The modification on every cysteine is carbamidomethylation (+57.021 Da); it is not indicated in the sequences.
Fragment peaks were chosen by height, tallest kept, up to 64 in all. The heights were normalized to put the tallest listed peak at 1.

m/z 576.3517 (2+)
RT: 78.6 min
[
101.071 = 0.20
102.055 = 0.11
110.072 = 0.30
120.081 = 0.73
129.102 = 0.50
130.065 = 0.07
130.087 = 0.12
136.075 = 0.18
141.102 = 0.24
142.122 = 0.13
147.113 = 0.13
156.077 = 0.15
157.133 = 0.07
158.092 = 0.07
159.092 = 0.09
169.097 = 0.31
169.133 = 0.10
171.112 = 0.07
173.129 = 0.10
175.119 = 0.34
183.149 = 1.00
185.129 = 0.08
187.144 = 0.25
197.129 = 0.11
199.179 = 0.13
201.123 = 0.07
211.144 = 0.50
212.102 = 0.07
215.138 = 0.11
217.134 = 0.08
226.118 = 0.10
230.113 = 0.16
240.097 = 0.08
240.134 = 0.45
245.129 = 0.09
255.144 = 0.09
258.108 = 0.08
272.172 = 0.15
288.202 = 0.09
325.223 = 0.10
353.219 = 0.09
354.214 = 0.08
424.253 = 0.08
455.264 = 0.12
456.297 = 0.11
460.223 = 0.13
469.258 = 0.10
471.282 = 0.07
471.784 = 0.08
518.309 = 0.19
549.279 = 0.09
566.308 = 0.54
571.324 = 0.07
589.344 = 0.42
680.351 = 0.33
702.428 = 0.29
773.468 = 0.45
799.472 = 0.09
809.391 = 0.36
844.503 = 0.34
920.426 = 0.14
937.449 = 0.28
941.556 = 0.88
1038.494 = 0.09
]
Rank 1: PLPAALAFVPR - almost certain
Chemical formula: C56H90N14O12
Mass error: +2.2 ppm
Intensity explained: 55%
Bonds covered: 8 of 10
Species: Homo sapiens
Measured neutral mass: 1150.689 Da
Order taken from the database: P1-L2, F8-V9
Fragment assignments: 120.081 imm(F), 141.102 internal PA-CO, 157.133 internal AL-CO, 158.092 y(1)-NH3, 169.097 internal PA, 169.133 internal VP-CO, 175.119 y(1), 183.149 a(2), 185.129 internal AL, 197.129 internal VP, 211.144 b(2), 240.134 internal PAA, 255.144 y(2)-NH3, 272.172 y(2), 353.219 internal LPAA, 354.214 y(3)-NH3, 424.253 internal PAALA, 471.282 y(9)^2, 471.784 y(9)^2 13C, 518.309 y(4), 571.324 internal PAALAF, 589.344 y(5), 702.428 y(6), 773.468 y(7), 844.503 y(8), 941.556 y(9)

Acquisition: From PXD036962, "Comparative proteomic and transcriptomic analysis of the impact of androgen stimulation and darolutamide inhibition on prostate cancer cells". The sample material stems from Homo sapiens. Recorded for this sample: strain: VCaP; material: prostate cancer cell line. Digestion was done with trypsin. The peptide ions were fragmented by HCD; the mass spectrometer was Q Exactive Plus.